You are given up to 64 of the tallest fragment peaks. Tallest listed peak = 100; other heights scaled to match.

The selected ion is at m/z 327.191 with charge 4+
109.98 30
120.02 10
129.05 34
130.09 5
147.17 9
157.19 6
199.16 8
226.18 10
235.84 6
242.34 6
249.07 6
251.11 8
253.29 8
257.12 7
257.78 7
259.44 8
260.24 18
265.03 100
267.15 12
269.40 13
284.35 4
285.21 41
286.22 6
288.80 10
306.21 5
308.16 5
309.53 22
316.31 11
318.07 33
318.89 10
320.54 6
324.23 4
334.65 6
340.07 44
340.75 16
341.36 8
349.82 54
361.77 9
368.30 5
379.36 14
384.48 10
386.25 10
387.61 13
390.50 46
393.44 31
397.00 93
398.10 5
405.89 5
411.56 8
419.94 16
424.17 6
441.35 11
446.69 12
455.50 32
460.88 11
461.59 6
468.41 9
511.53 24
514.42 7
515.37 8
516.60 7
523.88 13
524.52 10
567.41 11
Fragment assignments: [(265.03, "y7+++"), (397.00, "y7++"), (349.82, "b9+++"), (390.50, "y10+++"), (285.21, "b2+"), (129.05, "y1-H2O+"), (455.50, "b8++"), (109.98, "immonium H"), (511.53, "y9++"), (260.24, "y2+"), (419.94, "b7++"), (379.36, "y3-H2O+"), (523.88, "b9++"), (267.15, "b2-H2O+"), (460.88, "y8++"), (567.41, "y5+"), (120.02, "immonium F"), (386.25, "b3+"), (468.41, "y4+"), (147.17, "y1+"), (514.42, "b4+"), (257.12, "a2+"), (368.30, "b3-H2O+"), (306.21, "b5++"), (284.35, "y5++")]
Sequence: HFTKPQVAHIK
Match confidence: almost certain
Modified residues: none; Elemental formula: C61H96N18O14; Calculated mass: 1304.7353 Da; Backbone bonds with an ion: 10 of 10; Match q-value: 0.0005; Measured neutral mass: 1304.735 Da; Order not fixed by the main ion series: none

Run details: The sample under study is from Bacteroides thetaiotaomicron. Conditions of this sample: strain: 3731. Proteolysis was carried out with trypsin. Fragmentation: CID; instrument: LTQ Orbitrap Classic. Low-resolution MS/MS; allow 0.5 m/z on fragment masses.